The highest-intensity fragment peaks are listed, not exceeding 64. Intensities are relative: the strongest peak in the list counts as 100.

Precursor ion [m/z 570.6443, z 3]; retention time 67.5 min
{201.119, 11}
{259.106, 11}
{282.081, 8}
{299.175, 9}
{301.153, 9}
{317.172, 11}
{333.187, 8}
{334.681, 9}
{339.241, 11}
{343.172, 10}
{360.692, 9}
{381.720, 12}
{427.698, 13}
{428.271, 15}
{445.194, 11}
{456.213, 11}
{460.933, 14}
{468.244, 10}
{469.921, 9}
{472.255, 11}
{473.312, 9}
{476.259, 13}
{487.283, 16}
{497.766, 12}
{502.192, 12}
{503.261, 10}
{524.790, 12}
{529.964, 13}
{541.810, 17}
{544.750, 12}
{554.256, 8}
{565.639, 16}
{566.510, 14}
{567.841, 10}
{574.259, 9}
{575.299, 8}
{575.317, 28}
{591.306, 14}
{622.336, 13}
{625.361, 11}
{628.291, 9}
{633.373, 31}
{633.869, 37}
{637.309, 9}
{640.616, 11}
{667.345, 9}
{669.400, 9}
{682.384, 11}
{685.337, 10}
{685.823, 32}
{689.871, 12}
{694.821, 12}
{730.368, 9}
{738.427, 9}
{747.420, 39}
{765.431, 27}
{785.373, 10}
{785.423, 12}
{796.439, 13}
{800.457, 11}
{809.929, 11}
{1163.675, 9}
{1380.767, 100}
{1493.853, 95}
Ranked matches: {"TDLDAIKQHIEIWK": "90%"}
Formula: C78H124N20O23
Theoretical neutral mass: 1708.9148 Da
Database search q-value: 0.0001
Order taken from the database: T1-D2, A5-I10, E11-I12, W13-K14
Ion assignments:
{201.119, 11} "unknown"
{259.106, 11} "unknown"
{282.081, 8} "unknown"
{299.175, 9} "unknown"
{301.153, 9} "unknown"
{317.172, 11} "unknown"
{333.187, 8} "y2"
{334.681, 9} "unknown"
{339.241, 11} "unknown"
{343.172, 10} "unknown"
{360.692, 9} "unknown"
{381.720, 12} "unknown"
{427.698, 13} "unknown"
{428.271, 15} "unknown"
{445.194, 11} "b4"
{456.213, 11} "unknown"
{460.933, 14} "unknown"
{468.244, 10} "unknown"
{469.921, 9} "unknown"
{472.255, 11} "unknown"
{473.312, 9} "unknown"
{476.259, 13} "unknown"
{487.283, 16} "unknown"
{497.766, 12} "unknown"
{502.192, 12} "unknown"
{503.261, 10} "b9-NH3 2+"
{524.790, 12} "unknown"
{529.964, 13} "unknown"
{541.810, 17} "unknown"
{544.750, 12} "unknown"
{554.256, 8} "unknown"
{565.639, 16} "unknown"
{566.510, 14} "unknown"
{567.841, 10} "unknown"
{574.259, 9} "unknown"
{575.299, 8} "unknown"
{575.317, 28} "y4"
{591.306, 14} "unknown"
{622.336, 13} "unknown"
{625.361, 11} "unknown"
{628.291, 9} "unknown"
{633.373, 31} "y10 2+"
{633.869, 37} "unknown"
{637.309, 9} "unknown"
{640.616, 11} "unknown"
{667.345, 9} "unknown"
{669.400, 9} "unknown"
{682.384, 11} "unknown"
{685.337, 10} "unknown"
{685.823, 32} "unknown"
{689.871, 12} "unknown"
{694.821, 12} "unknown"
{730.368, 9} "unknown"
{738.427, 9} "y12-H2O 2+"
{747.420, 39} "y12 2+"
{765.431, 27} "unknown"
{785.373, 10} "unknown"
{785.423, 12} "unknown"
{796.439, 13} "y13-NH3 2+"
{800.457, 11} "unknown"
{809.929, 11} "unknown"
{1163.675, 9} "unknown"
{1380.767, 100} "y11"
{1493.853, 95} "y12"

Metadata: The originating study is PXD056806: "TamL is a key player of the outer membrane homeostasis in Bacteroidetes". The sample comes from Flavobacterium johnsoniae. The sample: medium: CYE medium. The proteins had been digested by trypsin. Acquired on timsTOF Pro.